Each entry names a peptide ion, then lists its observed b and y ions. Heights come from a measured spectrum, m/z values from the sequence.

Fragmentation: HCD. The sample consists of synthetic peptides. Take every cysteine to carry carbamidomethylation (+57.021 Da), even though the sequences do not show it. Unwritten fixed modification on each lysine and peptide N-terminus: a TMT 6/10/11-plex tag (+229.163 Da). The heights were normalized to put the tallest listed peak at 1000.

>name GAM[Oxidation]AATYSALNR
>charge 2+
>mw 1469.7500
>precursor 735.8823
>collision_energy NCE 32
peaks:
• 175.119:1000 (y1+)
• 287.192:326 (b1+)
• 289.162:122 (y2+)
• 358.229:551 (b2+)
• 402.246:82 (y3+)
• 473.283:143 (y4+)
• 505.264:184 (b3+)
• 560.315:163 (y5+)
• 576.301:163 (b4+)
• 647.338:286 (b5+)
• 723.378:449 (y6+)
• 748.386:286 (b6+)
• 824.426:347 (y7+)
• 895.463:449 (y8+)
• 911.449:143 (b7+)
• 966.500:592 (y9+)
• 998.481:163 (b8+)
• 1069.519:265 (b9+)
• 1113.536:102 (y10+)
• 1182.603:143 (b10+)
• 1184.573:61 (y11+)
• 1296.646:184 (b11+)
//

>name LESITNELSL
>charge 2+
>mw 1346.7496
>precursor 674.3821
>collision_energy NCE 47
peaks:
• 132.102:180 (y1+)
• 219.134:180 (y2+)
• 343.254:260 (b1+)
• 472.297:510 (b2+)
• 559.329:1000 (b3+)
• 672.413:370 (b4+)
• 773.461:250 (b5+)
• 887.504:220 (b6+)
• 1016.546:60 (b7+)
//

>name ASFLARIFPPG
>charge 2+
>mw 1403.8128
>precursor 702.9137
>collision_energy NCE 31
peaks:
• 173.092:110 (y2+)
• 270.145:1000 (y3+)
• 301.207:130 (b1+)
• 388.239:90 (b2+)
• 417.213:50 (y4+)
• 438.269:190 (b6++)
• 494.811:70 (b7++)
• 535.308:90 (b3+)
• 568.345:500 (b8++)
• 616.871:450 (b9++)
• 648.392:90 (b4+)
• 665.398:100 (b10++)
• 686.398:30 (y6+)
• 719.429:30 (b5+)
• 757.436:50 (y7+)
• 870.520:70 (y8+)
• 875.530:20 (b6+)
• 988.614:50 (b7+)
• 1017.588:60 (y9+)
• 1104.620:160 (y10+)
• 1135.682:280 (b8+)
//

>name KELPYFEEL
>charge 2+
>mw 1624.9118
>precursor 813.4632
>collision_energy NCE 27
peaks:
• 132.102:20 (y1+)
• 261.145:30 (y2+)
• 390.187:20 (y3+)
• 463.807:50 (b4++)
• 545.339:200 (b5++)
• 587.428:30 (b1+)
• 618.873:280 (b6++)
• 683.395:660 (b7++)
• 716.471:70 (b2+)
• 747.916:1000 (b8++)
• 797.372:140 (y6+)
• 829.555:190 (b3+)
• 910.456:30 (y7+)
• 1089.671:40 (b5+)
• 1236.739:30 (b6+)
• 1365.782:30 (b7+)
//

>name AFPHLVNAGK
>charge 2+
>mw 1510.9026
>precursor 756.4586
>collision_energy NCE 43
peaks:
• 301.207:1000 (b1+)
• 376.276:170 (y1+)
• 398.239:10 (b5++)
• 433.297:250 (y2+)
• 448.276:690 (b2+)
• 484.298:20 (y7++)
• 504.334:210 (y3+)
• 532.824:30 (y8++)
• 545.328:70 (b3+)
• 618.377:330 (y4+)
• 682.387:320 (b4+)
• 717.446:300 (y5+)
• 795.471:100 (b5+)
• 830.530:200 (y6+)
• 894.540:40 (b6+)
• 967.589:70 (y7+)
• 1008.583:40 (b7+)
• 1064.641:100 (y8+)
//

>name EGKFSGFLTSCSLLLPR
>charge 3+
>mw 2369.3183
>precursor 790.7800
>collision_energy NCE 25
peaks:
• 175.119:305 (y1+)
• 272.172:373 (y2+)
• 359.213:136 (b1+)
• 385.256:271 (y3+)
• 387.250:102 (b3++)
• 460.784:186 (b4++)
• 504.300:305 (b5++)
• 532.811:153 (b6++)
• 606.345:475 (b7++)
• 662.887:1000 (b8++)
• 698.456:85 (y6+)
• 713.411:373 (b9++)
• 756.927:356 (b10++)
• 836.942:136 (b11++)
• 858.487:136 (y7+)
• 880.458:237 (b12++)
• 937.000:186 (b13++)
• 945.519:237 (y8+)
• 993.542:407 (b14++)
• 1006.564:186 (y16++)
• 1007.593:136 (b5+)
• 1046.566:237 (y9+)
• 1050.084:271 (b15++)
• 1098.611:169 (b16++)
//